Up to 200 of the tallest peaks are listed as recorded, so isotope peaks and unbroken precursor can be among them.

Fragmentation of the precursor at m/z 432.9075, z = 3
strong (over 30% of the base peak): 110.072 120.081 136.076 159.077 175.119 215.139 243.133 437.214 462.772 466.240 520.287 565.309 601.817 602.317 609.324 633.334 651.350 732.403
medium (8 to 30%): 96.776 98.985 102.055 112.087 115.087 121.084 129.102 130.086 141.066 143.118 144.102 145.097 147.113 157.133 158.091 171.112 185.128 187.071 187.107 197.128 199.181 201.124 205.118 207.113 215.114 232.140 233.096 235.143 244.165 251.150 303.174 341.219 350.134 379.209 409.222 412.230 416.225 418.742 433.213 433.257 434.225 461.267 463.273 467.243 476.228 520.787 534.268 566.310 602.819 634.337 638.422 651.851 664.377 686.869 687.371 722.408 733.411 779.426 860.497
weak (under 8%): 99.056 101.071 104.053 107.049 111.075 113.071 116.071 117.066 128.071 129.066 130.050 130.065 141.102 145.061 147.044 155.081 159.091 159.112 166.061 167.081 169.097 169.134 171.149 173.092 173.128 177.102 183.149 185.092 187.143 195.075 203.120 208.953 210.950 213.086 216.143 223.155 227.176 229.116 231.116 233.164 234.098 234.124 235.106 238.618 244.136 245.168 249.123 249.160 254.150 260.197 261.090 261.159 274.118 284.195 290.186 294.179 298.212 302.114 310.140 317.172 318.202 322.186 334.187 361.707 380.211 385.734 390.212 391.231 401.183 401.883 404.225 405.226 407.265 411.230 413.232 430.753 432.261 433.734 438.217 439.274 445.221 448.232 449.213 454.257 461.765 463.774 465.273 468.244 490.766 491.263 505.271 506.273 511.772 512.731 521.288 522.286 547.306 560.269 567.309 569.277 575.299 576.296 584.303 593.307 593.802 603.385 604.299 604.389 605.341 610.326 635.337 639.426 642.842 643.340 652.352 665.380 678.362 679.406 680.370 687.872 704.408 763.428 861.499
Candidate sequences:
- DALHPVVVSFGR, probability 99%
Modified residues: none
Formula: C59H93N17O16
Theoretical neutral mass: 1295.6986 Da
Cleavages seen: 9 of 11
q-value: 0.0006
Measured neutral mass: 1295.701 Da
Peaks accounted for: y1 = 175.119, y2 = 232.140, y3 = 379.209, y4 = 466.240, y5 = 565.309, y6 = 664.377, y8 = 860.497, y8++ = 430.753, b2 = 187.071, b4 = 437.214, b5 = 534.268, b6 = 633.334, b6++ = 317.172, b7 = 732.403, y1-NH3 = 158.091, y2-NH3 = 215.114, y4-H2O = 448.232, y4-NH3 = 449.213, y9-NH3++ = 490.766, a2 = 159.077, a4 = 409.222, a5 = 506.273, a6 = 605.341, a7 = 704.408, int(VVV) = 298.212, int(ALH) = 322.186, int(HPV) = 334.187, int(HPVV) = 433.257, imm(H) = 110.072, imm(R-NH3) = 112.087, imm(F) = 120.081, imm(H) iso1 = 111.075, imm(F) iso1 = 121.084, y3 iso1 = 380.211, b4 iso1 = 438.217, y4 iso1 = 467.243, y4 iso2 = 468.244, y9-NH3++ iso1 = 491.263, y5 iso1 = 566.310, y5 iso2 = 567.309, b6 iso1 = 634.337, b6 iso2 = 635.337, y6 iso1 = 665.380, b7 iso1 = 733.411, y8 iso1 = 861.499

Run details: The protein sample was treated with trypsin for digestion. Data were collected with HCD fragmentation on Q Exactive.